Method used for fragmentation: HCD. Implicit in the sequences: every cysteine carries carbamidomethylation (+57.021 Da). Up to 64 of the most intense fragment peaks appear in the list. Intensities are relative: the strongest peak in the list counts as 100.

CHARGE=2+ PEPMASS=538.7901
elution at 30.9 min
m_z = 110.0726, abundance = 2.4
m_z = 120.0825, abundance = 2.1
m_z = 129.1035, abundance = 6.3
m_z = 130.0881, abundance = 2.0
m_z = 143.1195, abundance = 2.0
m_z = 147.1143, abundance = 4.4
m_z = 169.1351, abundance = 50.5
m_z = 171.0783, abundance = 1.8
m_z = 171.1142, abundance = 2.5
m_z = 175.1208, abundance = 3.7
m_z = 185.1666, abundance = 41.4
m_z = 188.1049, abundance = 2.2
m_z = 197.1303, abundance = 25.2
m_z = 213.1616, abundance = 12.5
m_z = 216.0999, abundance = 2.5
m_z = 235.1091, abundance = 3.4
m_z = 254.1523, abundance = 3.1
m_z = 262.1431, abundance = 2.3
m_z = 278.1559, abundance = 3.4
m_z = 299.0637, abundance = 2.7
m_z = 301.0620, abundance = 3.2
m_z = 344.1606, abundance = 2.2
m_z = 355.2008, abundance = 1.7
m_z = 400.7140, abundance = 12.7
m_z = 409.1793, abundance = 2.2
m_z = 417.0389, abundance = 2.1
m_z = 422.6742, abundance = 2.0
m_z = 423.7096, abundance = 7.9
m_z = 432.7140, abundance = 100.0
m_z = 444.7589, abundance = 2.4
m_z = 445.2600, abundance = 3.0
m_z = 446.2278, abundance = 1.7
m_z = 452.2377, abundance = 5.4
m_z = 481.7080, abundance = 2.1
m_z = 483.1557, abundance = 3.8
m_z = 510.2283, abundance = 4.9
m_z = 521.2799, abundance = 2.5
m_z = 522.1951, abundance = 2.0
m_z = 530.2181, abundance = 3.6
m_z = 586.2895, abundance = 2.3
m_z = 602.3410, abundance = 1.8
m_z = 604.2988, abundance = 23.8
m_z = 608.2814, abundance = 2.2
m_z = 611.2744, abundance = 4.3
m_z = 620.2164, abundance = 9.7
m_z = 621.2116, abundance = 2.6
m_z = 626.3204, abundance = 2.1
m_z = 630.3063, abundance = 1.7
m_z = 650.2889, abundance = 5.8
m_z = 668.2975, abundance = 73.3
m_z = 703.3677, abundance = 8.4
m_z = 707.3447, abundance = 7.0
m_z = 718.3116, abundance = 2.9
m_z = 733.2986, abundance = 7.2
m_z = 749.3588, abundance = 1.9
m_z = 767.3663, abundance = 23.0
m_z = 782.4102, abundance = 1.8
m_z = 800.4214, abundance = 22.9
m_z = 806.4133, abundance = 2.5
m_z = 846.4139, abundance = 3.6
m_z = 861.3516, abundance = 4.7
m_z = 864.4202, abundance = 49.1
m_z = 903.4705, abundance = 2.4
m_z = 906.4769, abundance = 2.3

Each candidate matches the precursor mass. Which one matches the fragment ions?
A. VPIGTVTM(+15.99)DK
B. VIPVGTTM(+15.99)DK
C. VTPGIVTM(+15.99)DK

Option B: VIPVGTTM(+15.99)DK. In terms of matched b and y ions, the counts are 6 for A, 10 for B and 5 for C.

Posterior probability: 99%
Assigned peaks:
147.1143: y1 +K
262.1431: y2 +D
409.1793: y3 +M(+15.99)
510.2283: y4 +T
611.2744: y5 +T
668.2975: y6 +G
767.3663: y7 +V
864.4202: y8 +P
432.7140: y8++
213.1616: b2 +VI
129.1035: y1-H2O
130.0881: y1-NH3
446.2278: y4-CH4SO
604.2988: y6-CH4SO
650.2889: y6-H2O
703.3677: y7-CH4SO
749.3588: y7-H2O
800.4214: y8-CH4SO
846.4139: y8-H2O
400.7140: y8-CH4SO++
423.7096: y8-H2O++
185.1666: a2
169.1351: internal PV-CO
197.1303: internal PV
254.1523: internal PVG
355.2008: internal PVGT